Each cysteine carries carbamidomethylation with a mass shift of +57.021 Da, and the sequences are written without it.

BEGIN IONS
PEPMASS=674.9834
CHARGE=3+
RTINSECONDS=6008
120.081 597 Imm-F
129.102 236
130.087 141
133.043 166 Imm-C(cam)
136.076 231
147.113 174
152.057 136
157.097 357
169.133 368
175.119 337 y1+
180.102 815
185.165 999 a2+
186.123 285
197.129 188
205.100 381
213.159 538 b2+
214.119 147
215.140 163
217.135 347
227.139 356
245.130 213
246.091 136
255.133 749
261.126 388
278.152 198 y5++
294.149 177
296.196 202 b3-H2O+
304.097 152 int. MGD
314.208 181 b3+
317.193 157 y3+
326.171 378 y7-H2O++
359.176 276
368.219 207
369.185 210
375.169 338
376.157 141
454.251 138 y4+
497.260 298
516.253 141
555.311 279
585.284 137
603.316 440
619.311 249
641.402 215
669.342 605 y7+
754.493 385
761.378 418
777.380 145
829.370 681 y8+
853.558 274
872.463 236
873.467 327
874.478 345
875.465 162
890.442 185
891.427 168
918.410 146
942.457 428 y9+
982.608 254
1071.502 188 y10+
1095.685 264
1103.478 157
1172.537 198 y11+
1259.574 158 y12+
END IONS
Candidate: VLTMGDFSTELCGGTHAAR (99%)
PTMs: only the fixed ones | Theoretical neutral mass: 2021.9299 Da | Bond coverage: 12 of 18 | Observed mass: 2021.928 Da | Residues whose order the peaks leave open: V1-L2, M4-F7

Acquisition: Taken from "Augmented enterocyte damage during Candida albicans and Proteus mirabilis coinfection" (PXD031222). Species listed for the study: Candida albicans and Proteus mirabilis HI4320. The sample: strain: HI4320; medium: KBM cell culture medium; treatment: none (unconditioned medium); time: 5 h. Proteolytic enzyme: trypsin. MS used: Q Exactive HF.